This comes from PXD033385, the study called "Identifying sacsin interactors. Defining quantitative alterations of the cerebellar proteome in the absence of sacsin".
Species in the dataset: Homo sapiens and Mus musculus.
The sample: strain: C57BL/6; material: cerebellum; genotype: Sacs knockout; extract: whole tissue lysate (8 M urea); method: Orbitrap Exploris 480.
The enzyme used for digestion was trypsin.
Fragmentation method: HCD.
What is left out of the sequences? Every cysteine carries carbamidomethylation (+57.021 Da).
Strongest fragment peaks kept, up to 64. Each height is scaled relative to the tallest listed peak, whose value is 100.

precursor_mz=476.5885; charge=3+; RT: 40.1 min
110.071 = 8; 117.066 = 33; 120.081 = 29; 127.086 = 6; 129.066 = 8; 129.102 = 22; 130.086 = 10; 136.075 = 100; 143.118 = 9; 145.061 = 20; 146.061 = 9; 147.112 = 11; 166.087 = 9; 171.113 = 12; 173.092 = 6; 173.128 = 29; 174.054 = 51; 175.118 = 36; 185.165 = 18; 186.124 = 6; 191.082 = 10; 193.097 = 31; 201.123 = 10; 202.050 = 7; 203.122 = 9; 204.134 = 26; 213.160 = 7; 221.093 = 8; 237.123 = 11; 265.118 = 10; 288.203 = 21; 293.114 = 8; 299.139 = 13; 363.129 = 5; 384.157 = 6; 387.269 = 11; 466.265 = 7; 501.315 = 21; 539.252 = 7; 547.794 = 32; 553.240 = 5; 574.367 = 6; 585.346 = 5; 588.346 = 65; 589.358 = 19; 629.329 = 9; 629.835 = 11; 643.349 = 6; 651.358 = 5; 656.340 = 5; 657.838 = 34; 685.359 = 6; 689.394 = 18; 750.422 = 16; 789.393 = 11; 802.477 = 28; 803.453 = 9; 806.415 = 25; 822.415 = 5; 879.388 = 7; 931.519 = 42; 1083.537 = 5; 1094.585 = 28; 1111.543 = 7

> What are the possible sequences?
IGYYEIDRTIGK
Match probability: 99%

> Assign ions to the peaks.
147.112 y(1) +K; 204.134 y(2) +G; 574.367 y(5) +RTI; 689.394 y(6) +D; 802.477 y(7) +I; 931.519 y(8) +E; 466.265 y(8)^2; 1094.585 y(9) +Y; 547.794 y(9)^2; 629.329 y(10)^2 +Y; 657.838 y(11)^2 +G; 171.113 b(2) +IG; 1111.543 b(9); 129.102 y(1)-H2O; 130.086 y(1)-NH3; 186.124 y(2)-H2O; 201.123 y(4)-NH3^2; 143.118 a(2); 384.157 int(GYY); 136.075 imm Y; 629.835 y(10)^2+i

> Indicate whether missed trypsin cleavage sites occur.
The chain stayed uncut after R8, which makes 1.

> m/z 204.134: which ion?
The signal at m/z 204.134 is annotated y(2): the last 2 residues (GK), charge 1+.

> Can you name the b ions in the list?
b2 and b9.

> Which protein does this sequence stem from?
Serine/threonine-protein kinase SIK3 (SIK3, Q9Y2K2, Homo sapiens), residues 63 to 74; it is shared, with other genes numbering 1.